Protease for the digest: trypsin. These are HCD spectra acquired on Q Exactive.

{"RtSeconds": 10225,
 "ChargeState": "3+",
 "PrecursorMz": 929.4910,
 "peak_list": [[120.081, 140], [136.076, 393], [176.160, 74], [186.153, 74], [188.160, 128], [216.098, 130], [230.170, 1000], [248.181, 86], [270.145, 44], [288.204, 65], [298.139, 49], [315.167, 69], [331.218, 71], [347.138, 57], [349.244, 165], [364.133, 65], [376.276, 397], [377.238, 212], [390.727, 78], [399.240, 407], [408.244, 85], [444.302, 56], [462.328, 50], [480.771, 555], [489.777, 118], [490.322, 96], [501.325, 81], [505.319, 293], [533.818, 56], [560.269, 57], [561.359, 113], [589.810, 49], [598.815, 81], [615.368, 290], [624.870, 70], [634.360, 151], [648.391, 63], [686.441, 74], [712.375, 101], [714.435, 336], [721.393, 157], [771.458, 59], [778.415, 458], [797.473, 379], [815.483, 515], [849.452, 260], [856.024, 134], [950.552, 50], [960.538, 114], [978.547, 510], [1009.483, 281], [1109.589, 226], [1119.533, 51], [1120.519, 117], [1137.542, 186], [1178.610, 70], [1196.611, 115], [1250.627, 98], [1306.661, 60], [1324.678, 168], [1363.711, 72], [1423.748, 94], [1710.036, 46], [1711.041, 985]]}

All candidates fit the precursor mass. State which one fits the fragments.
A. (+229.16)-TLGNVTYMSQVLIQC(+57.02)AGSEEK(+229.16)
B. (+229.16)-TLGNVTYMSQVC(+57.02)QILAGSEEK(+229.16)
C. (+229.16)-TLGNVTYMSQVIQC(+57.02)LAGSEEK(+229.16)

Option A: (+229.16)-TLGNVTYMSQVLIQC(+57.02)AGSEEK(+229.16). Ion types: b and y; matched: 21 for A, 18 for B and 19 for C.

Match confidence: 0.99
Explained peaks:
230.17 → whole tag
815.48 → b6
978.55 → b7
778.42 → y5
376.28 → y1
136.08 → imm Y
797.47 → b6-H2O
714.44 → b5
505.32 → y2
615.37 → b4
1009.48 → y7
849.45 → y6
1109.59 → b8
1137.54 → y8
1324.68 → b10
721.39 → y4
634.36 → y3
216.10 → int SQ
1120.52 → y8-NH3
1196.61 → b9
960.54 → b7-H2O
1250.63 → y9
1423.75 → b11
501.33 → b3
686.44 → a5
1363.71 → y10
331.22 → b1
1178.61 → b9-H2O
315.17 → int NVT
1306.66 → b10-H2O
347.14 → int MSQ
560.27 → y8-H2O^2+
444.30 → b2
1119.53 → y8-H2O
950.55 → a7